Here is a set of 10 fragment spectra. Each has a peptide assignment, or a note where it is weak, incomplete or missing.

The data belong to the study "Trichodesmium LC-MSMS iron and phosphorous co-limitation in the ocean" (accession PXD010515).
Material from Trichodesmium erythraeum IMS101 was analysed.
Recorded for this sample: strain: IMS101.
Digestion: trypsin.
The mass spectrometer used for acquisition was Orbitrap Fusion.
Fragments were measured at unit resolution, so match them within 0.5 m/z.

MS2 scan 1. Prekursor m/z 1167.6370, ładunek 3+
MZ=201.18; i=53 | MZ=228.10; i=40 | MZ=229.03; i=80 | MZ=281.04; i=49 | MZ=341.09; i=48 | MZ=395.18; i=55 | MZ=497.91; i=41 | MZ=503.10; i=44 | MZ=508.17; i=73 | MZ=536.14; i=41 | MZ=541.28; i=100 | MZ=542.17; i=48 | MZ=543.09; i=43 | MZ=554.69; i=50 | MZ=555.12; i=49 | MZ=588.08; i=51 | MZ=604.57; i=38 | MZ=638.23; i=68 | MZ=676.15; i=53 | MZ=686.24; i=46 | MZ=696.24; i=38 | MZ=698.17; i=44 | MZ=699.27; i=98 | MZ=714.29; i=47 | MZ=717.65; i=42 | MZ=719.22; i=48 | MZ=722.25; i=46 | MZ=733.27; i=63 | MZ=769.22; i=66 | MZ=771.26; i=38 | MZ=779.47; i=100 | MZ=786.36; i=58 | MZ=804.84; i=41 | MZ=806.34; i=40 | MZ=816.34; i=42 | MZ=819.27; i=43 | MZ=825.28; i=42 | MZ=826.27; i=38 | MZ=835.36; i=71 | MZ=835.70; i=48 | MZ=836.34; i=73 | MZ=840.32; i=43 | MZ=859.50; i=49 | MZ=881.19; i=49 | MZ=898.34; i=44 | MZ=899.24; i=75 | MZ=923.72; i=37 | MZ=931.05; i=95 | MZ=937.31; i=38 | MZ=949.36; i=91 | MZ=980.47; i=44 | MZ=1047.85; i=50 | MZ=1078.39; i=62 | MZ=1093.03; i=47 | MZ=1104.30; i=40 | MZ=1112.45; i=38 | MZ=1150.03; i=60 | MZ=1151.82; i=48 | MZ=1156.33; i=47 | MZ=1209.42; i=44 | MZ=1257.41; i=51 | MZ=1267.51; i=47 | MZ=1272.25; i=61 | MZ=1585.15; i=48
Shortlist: {"KEVLAASSIVNNSLINLSLVNLEENPTEIFTK as its M+1 isotope": 0.90}
Monoisotopic mass: 3498.8821 Da; Share of listed intensity explained: 20%; Measured neutral mass: 3499.889 Da (M+1 peak)
Fragment assignments: y3 (395.18) | y4 (508.17) | y7 (835.36) | y8 (949.36) | y9 (1078.39) | b5 (541.28) | b7 (699.27) | b8 (786.36) | b11 (1112.45) | b5 iso1 (542.17)

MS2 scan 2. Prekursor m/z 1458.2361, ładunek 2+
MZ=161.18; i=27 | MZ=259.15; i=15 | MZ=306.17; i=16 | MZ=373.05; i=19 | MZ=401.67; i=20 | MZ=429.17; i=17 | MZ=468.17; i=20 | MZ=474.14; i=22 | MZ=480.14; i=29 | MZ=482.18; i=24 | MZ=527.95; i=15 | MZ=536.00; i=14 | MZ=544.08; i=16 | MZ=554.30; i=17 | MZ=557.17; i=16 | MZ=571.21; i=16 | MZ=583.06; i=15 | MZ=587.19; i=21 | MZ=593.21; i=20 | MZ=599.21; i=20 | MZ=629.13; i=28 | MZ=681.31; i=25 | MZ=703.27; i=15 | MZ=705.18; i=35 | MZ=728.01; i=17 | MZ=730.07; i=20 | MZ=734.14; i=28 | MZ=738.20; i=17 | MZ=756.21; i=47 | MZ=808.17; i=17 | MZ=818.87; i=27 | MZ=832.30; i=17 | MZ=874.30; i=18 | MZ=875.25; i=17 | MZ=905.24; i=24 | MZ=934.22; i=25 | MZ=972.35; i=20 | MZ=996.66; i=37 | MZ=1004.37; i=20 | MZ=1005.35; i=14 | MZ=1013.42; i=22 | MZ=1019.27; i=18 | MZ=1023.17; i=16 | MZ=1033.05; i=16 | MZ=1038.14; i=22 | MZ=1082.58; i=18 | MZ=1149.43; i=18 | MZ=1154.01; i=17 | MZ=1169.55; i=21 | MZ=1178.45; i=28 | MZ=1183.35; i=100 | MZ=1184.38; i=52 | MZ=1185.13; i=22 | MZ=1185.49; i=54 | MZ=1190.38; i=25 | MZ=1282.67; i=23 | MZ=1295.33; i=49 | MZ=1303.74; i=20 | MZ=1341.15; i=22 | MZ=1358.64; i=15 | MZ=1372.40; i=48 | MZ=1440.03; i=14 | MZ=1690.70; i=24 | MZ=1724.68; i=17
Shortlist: {"VVTEGLEEVFSDLTIVPQSDEFGYIK as its M+1 isotope": 0.85}
Monoisotopic mass: 2913.4535 Da; Share of listed intensity explained: 27%; Measured neutral mass: 2914.458 Da (M+1 peak)
Fragment assignments: y4 (480.14) | y6 (756.21) | y10 (1183.35) | y11 (1282.67) | y15 (1724.68) | y24^2 (1358.64) | b4 (429.17) | b6 (599.21) | b7 (728.01) | b11 (1190.38) | y6-18 (738.20) | b5-18 (468.17) | a6 (571.21) | y10 iso1 (1184.38)

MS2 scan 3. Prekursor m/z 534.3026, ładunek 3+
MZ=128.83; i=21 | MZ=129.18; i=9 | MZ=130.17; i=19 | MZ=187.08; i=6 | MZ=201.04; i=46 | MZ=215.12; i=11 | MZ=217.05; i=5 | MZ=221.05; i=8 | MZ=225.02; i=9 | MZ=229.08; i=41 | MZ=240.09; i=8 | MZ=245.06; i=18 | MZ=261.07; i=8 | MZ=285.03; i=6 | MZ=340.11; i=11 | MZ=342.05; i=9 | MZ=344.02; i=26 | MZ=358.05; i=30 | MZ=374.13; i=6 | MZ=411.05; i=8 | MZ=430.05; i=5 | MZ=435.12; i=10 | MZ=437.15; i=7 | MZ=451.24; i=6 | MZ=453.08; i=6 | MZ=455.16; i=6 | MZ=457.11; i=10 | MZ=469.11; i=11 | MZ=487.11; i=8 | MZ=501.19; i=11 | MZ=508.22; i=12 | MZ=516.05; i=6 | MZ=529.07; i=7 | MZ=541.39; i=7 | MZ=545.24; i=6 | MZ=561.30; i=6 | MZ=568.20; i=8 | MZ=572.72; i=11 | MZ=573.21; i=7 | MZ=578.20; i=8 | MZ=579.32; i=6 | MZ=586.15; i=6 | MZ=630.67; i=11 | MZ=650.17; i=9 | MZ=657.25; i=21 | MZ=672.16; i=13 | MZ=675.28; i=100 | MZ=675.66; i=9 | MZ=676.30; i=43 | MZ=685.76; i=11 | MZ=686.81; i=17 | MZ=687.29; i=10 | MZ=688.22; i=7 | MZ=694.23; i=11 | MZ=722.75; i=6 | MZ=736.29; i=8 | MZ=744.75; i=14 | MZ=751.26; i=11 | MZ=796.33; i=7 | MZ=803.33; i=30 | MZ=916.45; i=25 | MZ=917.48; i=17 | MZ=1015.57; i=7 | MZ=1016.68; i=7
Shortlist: {"VELDEVLKPGFGGIK": 0.99}
Monoisotopic mass: 1599.8872 Da; Share of listed intensity explained: 47%; Measured neutral mass: 1599.886 Da; Specificity: one end was not made by the enzyme
Fragment assignments: y4 (374.13) | y5^2 (261.07) | y6 (578.20) | y7 (675.28) | y8 (803.33) | y9 (916.45) | y10 (1015.57) | y10^2 (508.22) | y11^2 (572.72) | y12^2 (630.67) | y13^2 (686.81) | y14^2 (751.26) | b2 (229.08) | b3 (342.05) | b4 (457.11) | b5 (586.15) | y6-17 (561.30) | b5-18 (568.20) | a2 (201.04) | a6 (657.25) | y9 iso1 (917.48)

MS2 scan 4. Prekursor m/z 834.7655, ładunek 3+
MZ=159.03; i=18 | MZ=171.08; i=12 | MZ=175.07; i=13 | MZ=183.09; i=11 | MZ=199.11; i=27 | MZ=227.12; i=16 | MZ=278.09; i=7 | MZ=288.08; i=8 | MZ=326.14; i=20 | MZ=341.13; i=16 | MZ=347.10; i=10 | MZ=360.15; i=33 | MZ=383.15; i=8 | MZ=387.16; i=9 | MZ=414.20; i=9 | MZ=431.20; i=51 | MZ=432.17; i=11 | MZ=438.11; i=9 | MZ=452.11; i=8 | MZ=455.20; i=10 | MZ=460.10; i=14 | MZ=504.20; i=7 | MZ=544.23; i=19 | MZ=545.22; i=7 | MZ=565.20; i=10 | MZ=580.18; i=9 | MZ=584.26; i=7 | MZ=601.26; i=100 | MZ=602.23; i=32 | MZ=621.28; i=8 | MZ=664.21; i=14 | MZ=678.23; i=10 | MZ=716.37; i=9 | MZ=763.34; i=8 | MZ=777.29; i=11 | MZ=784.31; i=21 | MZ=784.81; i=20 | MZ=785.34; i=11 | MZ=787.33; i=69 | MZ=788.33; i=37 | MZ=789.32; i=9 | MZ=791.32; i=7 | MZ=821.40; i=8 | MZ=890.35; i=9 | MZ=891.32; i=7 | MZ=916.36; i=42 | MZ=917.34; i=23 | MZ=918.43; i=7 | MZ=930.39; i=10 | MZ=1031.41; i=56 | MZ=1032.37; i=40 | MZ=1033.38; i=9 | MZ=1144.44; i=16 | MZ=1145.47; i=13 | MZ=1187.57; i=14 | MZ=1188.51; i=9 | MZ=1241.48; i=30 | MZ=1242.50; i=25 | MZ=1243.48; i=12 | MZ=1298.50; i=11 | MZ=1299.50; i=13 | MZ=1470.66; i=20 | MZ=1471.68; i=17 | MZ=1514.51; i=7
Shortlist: {"LINYC[Propionamide]LVVGGTGPLDEWGIAGQR": 0.75}
Measured neutral mass: 2501.275 Da
Fragment assignments: y1 (175.07) | y3 (360.15) | y4 (431.20) | y5 (544.23) | y6 (601.26) | y7 (787.33) | y8 (916.36) | y9 (1031.41) | y10 (1144.44) | y11 (1241.48) | y11^2 (621.28) | y12 (1298.50) | b2 (227.12) | b3 (341.13) | b3^2 (171.08) | b4 (504.20) | b5 (678.23) | b6 (791.32) | b7 (890.35) | y4-17 (414.20) | y6-17 (584.26) | b11-17 (1187.57) | b15-18^2 (784.81) | a2 (199.11) | a6 (763.34) | immonium W (159.03) | y4 iso1 (432.17) | y5 iso1 (545.22) | y6 iso1 (602.23) | y7 iso1 (788.33) | y8 iso1 (917.34) | y9 iso1 (1032.37) | y10 iso1 (1145.47) | b11-17 iso1 (1188.51) | y11 iso1 (1242.50)

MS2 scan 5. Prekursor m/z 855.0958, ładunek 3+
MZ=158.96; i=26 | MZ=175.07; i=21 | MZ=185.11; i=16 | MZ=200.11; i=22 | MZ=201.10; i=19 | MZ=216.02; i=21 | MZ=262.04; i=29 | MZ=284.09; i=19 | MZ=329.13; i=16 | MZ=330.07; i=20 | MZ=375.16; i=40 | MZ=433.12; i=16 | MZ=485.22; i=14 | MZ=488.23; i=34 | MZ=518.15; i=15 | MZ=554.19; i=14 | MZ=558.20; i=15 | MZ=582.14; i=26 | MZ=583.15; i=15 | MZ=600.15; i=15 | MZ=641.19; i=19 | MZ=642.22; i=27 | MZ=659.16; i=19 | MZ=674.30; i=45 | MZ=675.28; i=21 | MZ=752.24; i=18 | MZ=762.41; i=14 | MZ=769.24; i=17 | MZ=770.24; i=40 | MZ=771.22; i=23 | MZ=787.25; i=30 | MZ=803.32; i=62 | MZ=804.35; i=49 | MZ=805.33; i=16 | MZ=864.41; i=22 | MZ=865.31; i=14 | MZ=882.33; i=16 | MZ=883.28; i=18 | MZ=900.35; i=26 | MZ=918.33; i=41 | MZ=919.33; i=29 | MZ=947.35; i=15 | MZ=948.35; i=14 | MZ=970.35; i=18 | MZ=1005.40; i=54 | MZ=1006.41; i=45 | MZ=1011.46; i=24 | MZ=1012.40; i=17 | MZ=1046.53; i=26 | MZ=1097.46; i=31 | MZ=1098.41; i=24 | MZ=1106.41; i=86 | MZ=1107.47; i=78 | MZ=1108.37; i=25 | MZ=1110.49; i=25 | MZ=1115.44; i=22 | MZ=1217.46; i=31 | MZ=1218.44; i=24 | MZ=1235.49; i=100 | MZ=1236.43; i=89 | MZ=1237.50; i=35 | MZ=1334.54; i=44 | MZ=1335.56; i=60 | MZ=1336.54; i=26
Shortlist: {"TSLDNQQLSQIVETSDEWIISR as its M+1 isotope": 0.99}
Monoisotopic mass: 2561.2609 Da; Share of listed intensity explained: 57%; Measured neutral mass: 2562.266 Da (M+1 peak)
Fragment assignments: y1 (175.07) | y2 (262.04) | y3 (375.16) | y4 (488.23) | y5 (674.30) | y6 (803.32) | y7 (918.33) | y8 (1005.40) | y9 (1106.41) | y10 (1235.49) | y11 (1334.54) | b6 (659.16) | b7 (787.25) | b8 (900.35) | b10 (1115.44) | b10^2 (558.20) | y10-18 (1217.46) | b3-18 (284.09) | b6-18 (641.19) | b6-17 (642.22) | b7-18 (769.24) | b8-18 (882.33) | b8-17 (883.28) | b9-17 (970.35) | b10-18 (1097.46) | b14-18^2 or b7-17 (770.24) | immonium W (158.96) | y5 iso1 (675.28) | y7 iso1 (919.33) | y10 iso1 (1236.43)

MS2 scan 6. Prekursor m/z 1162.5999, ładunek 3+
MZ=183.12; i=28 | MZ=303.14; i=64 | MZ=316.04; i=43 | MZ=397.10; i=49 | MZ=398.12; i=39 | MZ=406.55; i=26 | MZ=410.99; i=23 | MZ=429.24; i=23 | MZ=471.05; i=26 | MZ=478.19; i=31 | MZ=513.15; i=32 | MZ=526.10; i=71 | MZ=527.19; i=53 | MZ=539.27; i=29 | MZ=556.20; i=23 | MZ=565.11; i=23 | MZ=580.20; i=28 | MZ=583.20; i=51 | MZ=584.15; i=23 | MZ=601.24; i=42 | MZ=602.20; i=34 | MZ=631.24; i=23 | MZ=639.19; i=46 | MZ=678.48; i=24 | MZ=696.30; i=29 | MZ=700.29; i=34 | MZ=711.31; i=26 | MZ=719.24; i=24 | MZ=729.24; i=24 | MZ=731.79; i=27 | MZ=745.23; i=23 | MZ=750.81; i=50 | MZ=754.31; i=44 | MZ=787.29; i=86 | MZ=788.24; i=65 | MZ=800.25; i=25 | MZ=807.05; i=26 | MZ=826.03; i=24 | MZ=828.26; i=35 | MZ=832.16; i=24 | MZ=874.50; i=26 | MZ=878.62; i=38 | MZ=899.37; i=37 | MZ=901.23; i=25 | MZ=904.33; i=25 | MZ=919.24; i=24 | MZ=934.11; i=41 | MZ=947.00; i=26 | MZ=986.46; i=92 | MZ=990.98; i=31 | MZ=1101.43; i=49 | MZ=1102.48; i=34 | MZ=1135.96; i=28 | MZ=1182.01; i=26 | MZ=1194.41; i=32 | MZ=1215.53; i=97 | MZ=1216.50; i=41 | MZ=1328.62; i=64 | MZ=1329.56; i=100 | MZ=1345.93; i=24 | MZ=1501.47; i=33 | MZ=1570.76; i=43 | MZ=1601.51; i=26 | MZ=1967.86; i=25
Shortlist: {"ATIDSLLNASSQM[Oxidation]GIPLWEIINDQASVNALAGR as its M+1 isotope": 0.90}
Monoisotopic mass: 3483.7668 Da; Share of listed intensity explained: 40%; Measured neutral mass: 3484.778 Da (M+1 peak)
Fragment assignments: y3 (303.14) | y7 (700.29) | y8 (787.29) | y11 (1101.43) | y12 (1215.53) | y13 (1328.62) | y15 (1570.76) | y16^2 (878.62) | y25^2 (1329.56) | b8 (828.26) | b9 (899.37) | b21^2 (1135.96) | b7-18 (696.30) | b6-18 or y6-18 (583.20) | y6 or b6 (601.24) | y10 or b10 (986.46) | y11 iso1 (1102.48) | y12 iso1 (1216.50)

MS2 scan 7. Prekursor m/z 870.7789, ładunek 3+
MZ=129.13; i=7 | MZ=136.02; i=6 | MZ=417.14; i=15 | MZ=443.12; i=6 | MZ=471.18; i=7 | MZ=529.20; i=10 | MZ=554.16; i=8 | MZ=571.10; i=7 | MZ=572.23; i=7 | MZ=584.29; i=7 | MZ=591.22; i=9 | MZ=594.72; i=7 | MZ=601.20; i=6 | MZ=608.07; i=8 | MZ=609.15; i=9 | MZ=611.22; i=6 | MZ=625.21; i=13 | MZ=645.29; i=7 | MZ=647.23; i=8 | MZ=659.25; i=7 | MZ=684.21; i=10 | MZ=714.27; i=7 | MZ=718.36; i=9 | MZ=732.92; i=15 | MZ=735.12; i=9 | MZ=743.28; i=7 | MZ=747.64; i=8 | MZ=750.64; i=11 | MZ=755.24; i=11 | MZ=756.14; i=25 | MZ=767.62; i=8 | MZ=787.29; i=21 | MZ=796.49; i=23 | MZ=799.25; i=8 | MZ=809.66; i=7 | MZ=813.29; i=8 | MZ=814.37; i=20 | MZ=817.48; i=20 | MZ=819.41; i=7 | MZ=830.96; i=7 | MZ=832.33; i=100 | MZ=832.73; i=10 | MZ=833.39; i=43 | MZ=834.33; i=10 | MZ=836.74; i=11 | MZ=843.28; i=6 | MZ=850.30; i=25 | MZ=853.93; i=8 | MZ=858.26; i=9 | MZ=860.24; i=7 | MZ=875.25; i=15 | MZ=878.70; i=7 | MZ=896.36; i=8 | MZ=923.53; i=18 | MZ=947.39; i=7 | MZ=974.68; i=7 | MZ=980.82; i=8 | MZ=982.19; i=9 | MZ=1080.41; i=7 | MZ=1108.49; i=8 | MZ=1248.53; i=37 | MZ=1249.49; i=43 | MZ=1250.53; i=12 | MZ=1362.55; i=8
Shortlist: {"KTETDN[Deamidated]GKINFIPGFDPYIGNIR": 0.70}
Measured neutral mass: 2609.315 Da
Fragment assignments: y7 (832.33) | y8 (947.39) | y11 (1248.53) | y13^2 (755.24) | b8 (875.25) | b11 (1249.49) | b12 (1362.55) | b15^2 (832.73) | y5-18 (554.16) | y7-18 (814.37) | y16-18^2 (923.53) | b4-17 (443.12) | b8-17 (858.26) | b11^3 or y7^2 (417.14) | b11^2 or y11^2 (625.21) | y6-17 or b19^3 (718.36) | immonium Y (136.02) | b11 iso1 (1250.53)

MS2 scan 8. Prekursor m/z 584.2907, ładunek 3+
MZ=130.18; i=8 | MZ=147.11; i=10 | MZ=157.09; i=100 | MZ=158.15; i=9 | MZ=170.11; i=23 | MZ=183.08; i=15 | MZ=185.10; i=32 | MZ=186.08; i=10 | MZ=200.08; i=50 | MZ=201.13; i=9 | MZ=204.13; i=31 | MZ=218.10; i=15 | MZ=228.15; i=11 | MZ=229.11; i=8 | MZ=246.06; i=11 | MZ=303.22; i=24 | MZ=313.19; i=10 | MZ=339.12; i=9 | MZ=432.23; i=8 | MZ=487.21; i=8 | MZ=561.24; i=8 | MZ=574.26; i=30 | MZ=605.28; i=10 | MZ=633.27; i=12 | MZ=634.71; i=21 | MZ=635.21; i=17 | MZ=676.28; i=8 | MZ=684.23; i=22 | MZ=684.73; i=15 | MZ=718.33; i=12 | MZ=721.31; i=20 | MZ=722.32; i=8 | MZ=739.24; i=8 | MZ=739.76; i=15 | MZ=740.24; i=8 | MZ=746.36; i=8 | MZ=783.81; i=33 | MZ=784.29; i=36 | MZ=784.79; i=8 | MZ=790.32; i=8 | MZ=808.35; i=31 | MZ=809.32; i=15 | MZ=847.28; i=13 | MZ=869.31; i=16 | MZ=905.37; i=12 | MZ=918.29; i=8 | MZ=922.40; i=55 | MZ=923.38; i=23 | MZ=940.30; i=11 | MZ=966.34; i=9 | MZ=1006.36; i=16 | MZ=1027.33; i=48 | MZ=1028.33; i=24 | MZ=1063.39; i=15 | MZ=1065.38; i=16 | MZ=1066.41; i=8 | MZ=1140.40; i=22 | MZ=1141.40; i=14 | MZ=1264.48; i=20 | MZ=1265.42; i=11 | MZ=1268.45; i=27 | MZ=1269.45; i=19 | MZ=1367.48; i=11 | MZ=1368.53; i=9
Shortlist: unassigned
Measured neutral mass: 1749.850 Da

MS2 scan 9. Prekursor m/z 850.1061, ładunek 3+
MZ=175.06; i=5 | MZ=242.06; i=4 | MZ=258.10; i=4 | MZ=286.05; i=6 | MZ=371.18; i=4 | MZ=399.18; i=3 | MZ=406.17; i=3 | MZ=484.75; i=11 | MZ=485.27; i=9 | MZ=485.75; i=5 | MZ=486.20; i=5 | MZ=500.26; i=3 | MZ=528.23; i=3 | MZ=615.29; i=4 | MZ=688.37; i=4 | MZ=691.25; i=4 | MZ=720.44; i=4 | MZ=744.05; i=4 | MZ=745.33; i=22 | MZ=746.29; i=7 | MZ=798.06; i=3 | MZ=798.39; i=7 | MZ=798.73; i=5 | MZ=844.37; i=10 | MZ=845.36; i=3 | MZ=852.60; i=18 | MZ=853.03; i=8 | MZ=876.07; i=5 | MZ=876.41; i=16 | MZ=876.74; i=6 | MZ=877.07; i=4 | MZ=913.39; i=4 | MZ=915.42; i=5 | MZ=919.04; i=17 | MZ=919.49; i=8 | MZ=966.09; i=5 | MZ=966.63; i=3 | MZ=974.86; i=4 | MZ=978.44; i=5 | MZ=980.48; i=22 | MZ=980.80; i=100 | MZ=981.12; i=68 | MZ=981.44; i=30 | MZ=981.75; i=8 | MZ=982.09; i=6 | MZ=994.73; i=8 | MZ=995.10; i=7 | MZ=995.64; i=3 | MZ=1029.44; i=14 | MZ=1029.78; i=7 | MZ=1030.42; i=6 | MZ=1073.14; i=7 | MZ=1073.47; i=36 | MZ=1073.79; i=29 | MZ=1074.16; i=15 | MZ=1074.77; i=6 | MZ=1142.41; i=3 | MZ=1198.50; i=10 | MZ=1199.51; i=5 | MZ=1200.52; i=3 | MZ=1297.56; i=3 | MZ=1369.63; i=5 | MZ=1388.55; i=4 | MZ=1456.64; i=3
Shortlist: {"N[Deamidated]GILEYIEKDETINAVGGLEELK": 0.85}
Monoisotopic mass: 2547.2956 Da; Share of listed intensity explained: 16%; Measured neutral mass: 2547.296 Da
Fragment assignments: y6 (688.37) | y7 (745.33) | y8 (844.37) | y10 (1029.44) | b3 (286.05) | b4 (399.18) | b5 (528.23) | b6 (691.25) | b15^2 (852.60) | y2-18 (242.06) | b12-18 (1388.55) | a3 (258.10) | y7 iso1 (746.29) | y8 iso1 (845.36)

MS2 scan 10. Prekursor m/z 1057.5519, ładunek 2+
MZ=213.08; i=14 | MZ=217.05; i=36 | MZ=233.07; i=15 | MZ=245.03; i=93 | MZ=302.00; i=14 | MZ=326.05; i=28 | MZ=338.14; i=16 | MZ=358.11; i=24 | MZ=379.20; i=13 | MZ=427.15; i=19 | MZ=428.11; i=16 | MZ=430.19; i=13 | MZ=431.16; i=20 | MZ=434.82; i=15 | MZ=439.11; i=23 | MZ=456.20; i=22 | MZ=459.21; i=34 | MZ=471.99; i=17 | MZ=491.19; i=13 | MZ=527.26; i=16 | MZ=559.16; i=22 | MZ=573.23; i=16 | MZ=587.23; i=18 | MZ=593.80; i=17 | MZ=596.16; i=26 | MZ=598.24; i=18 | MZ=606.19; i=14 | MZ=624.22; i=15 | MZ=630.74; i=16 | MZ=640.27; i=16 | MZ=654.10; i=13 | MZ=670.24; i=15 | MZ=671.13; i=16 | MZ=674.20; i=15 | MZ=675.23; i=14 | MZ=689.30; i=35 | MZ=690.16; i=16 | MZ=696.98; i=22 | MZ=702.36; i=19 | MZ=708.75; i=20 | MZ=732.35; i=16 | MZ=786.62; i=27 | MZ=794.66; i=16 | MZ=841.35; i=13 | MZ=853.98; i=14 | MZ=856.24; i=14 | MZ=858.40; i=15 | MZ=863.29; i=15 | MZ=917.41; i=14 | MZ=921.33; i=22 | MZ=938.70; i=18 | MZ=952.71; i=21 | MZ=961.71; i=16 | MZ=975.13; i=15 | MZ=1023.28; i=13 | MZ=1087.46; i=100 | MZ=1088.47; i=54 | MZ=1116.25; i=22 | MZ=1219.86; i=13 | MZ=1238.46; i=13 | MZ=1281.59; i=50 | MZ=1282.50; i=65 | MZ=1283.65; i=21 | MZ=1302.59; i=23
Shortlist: none found
Measured neutral mass: 2113.089 Da